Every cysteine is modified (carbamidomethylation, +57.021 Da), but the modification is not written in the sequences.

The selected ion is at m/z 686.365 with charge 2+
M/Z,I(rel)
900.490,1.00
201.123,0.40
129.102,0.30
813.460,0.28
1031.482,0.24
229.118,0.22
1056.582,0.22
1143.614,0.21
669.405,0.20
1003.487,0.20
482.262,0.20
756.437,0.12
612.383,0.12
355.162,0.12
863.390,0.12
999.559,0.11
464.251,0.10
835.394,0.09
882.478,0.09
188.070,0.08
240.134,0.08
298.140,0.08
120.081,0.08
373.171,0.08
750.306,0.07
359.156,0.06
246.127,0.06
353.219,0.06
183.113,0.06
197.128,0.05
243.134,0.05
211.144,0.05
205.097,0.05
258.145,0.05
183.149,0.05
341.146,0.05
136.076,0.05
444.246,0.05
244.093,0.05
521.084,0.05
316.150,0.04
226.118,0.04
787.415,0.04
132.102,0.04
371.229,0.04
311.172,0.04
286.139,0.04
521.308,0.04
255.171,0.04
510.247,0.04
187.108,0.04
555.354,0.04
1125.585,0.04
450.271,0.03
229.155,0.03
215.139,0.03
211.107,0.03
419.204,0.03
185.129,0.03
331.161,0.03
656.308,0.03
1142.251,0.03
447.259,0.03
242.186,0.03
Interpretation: DLSGVSGSGPGGRIL, probability 99%
Mods: none | Formula: C57H98N18O21 | Share of listed intensity explained: 55% | Backbone bonds with an ion: 9 of 14 | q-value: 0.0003 | Protein match: Dihydrolipoyllysine-residue acetyltransferase component of pyruvate dehydrogenase complex, mitochondrial (dlat-1, Q19749) | Protein positions: 236-250 | Organism: Caenorhabditis elegans | Measured neutral mass: 1370.715 Da | Residues the ladder does not order: D1-L2, P10-I14
Fragment annotation: y1 (132.102), internal-VS (187.108), a2 (201.123), b2-H2O (211.107), b2 (229.118), internal-LSG-H2O (240.134), internal-LSG (258.145), b3-H2O (298.140), b3 (316.150), internal-SGVS (331.161), b4-H2O (355.162), b4 (373.171), y6 (612.383), y7 (669.405), y8 (756.437), y9 (813.460), y10-H2O (882.478), y10 (900.490), y11 (999.559), y12 (1056.582), y13 (1143.614)

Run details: The sample was prepared from Caenorhabditis elegans. Recorded for this sample: strain: syp-4::ha(ie29); gfp::cosa-1(meIs8); genotype: HA-tagged SYP-4, GFP-tagged COSA-1; material: meiotic nuclei from germline; time: young adult (48 hours after L1); medium: peptone-enriched nematode growth medium with E. coli OP50; treatment: bait: anti-HA antibody (SYP-4::HA); extract: anti-HA immunoprecipitation, in-gel digestion. The digesting enzyme was chymotrypsin.